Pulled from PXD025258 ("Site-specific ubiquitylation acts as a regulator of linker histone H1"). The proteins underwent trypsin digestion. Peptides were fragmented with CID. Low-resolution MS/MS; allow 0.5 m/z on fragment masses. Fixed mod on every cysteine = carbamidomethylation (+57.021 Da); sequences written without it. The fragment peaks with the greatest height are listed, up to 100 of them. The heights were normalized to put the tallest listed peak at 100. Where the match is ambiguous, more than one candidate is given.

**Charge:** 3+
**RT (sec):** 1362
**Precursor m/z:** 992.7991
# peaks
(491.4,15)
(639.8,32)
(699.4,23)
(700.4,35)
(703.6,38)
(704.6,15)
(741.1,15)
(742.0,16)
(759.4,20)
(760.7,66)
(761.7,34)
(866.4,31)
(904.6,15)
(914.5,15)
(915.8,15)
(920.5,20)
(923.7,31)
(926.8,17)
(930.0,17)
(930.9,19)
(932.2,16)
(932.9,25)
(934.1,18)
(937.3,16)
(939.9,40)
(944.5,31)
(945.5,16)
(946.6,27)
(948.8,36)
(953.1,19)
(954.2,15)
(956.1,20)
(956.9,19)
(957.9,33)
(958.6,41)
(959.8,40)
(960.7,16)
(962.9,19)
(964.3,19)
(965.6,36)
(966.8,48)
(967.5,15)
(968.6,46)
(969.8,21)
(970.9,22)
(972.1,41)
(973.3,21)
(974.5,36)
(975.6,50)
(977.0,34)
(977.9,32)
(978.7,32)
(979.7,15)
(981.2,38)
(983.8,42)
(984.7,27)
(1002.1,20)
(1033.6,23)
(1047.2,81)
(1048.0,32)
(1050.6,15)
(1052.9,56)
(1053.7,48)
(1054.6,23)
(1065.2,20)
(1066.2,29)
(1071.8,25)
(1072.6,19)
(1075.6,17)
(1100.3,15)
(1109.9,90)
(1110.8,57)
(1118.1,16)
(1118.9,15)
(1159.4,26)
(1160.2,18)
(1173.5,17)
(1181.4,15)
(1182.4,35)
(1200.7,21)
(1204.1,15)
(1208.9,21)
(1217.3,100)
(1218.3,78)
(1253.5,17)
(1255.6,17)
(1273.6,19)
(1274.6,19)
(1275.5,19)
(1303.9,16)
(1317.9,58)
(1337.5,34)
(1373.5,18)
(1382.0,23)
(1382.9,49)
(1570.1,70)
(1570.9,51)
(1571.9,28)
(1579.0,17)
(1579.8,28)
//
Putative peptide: NVESIAEQMENPDLKN[+0.9840]VGSSTGEKNER
P(correct): 0.40
Alternative assignments: NVESIAEQMENPDLKNVGSSTGEKN[+0.9840]ER (0.35); NVESIAEQMEN[+0.9840]PDLKNVGSSTGEKNER (0.05)
Positional isomers that this scan does not fully resolve.
Matched peaks, taking the likeliest candidate:
m/z 920.5: y8
m/z 760.7: y14^2
m/z 866.4: y16^2
m/z 923.7: y17^2
m/z 1182.4: y21^2
m/z 1274.6: y23^2
m/z 1317.9: y24^2
m/z 1382.0: y25^2
m/z 1337.5: b25^2